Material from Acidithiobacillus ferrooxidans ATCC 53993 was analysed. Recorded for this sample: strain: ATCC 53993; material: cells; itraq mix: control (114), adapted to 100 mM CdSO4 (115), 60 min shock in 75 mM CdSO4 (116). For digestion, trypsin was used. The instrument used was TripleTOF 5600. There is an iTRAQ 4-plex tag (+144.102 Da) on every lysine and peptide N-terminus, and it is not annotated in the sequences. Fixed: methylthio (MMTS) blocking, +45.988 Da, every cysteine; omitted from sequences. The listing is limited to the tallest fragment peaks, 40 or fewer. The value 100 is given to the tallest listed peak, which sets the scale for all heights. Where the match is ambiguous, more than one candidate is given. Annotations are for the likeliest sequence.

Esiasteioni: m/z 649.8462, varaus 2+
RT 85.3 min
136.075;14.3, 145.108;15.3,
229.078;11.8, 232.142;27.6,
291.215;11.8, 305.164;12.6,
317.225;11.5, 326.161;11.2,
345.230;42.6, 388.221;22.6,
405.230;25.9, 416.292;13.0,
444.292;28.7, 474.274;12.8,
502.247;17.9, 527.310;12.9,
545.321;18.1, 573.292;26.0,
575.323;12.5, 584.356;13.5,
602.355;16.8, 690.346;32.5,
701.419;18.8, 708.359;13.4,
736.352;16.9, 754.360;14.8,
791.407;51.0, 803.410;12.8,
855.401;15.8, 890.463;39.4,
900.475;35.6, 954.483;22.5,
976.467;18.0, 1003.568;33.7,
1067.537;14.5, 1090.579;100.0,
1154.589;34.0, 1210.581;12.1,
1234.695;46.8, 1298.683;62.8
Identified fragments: 754.360 = y6; 855.401 = y7 +T; 954.483 = y8 +V; 1067.537 = y9 +I; 232.142 = b1 +S; 345.230 = b2 +I; 444.292 = b3 +V; 602.355 = b5 +TG; 701.419 = b6 +V; 305.164 = y2-NH3; 736.352 = y6-H2O; 791.407 = y7-CH4SO; 584.356 = b5-H2O; 317.225 = a2; 416.292 = a3; 1298.683 = precursor; 145.108 = whole tag
Likeliest peptide: SIVTGVEM[Oxidation]FR - 99%
Mods: oxidation on M8; Molecular formula: C54[13C]3H95N14[15N]O17S; Intensity explained: 41%; Backbone bonds with an ion: 6 of 9; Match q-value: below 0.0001; Organism: Acidithiobacillus ferrooxidans; Measured neutral mass: 1297.678 Da; Order not shown by the fragments: E7-R10